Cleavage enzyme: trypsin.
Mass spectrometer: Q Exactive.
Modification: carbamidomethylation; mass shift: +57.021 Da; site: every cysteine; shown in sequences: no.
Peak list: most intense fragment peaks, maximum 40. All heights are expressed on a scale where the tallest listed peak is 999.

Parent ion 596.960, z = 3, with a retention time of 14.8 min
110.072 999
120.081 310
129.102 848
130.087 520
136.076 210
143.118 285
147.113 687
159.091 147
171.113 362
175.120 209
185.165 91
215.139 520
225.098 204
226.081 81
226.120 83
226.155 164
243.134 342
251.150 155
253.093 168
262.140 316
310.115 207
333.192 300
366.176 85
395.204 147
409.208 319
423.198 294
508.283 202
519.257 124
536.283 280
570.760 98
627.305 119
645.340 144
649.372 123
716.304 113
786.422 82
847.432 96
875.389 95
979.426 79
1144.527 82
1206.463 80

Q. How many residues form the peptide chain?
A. 15 amino acid residues.

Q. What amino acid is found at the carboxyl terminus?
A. Residue: lysine (K).

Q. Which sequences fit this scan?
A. LGDHLIHQDDHVFN[Deamidated]K
Estimated confidence: 99%

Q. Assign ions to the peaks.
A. imm(H) 110.072; y1-H2O+ 129.102; y1+ 147.113; y1-NH3+ 130.087; b2+ 171.113; y3+ 409.208; y2+ 262.140; imm(F) 120.081; b4+ 423.198; a2+ 143.118; b5+ 536.283; GDH internal 310.115; DH-CO internal 225.098; y4+ 508.283; DH internal 253.093; HL internal 251.150; a4+ 395.204; y5+ 645.340; b6+ 649.372; y10++ 627.305; y9++ 570.760; y7+ 875.389; DHL internal 366.176; b7+ 786.422; b10+ 1144.527

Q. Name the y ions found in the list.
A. y1, y2, y3, y4, y5, y7, y9 and y10.

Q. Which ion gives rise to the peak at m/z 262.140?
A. What appears at m/z 262.140 is y2+, namely the last 2 residues (NK), charge 1+.

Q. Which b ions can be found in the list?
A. b2, b4, b5, b6, b7 and b10.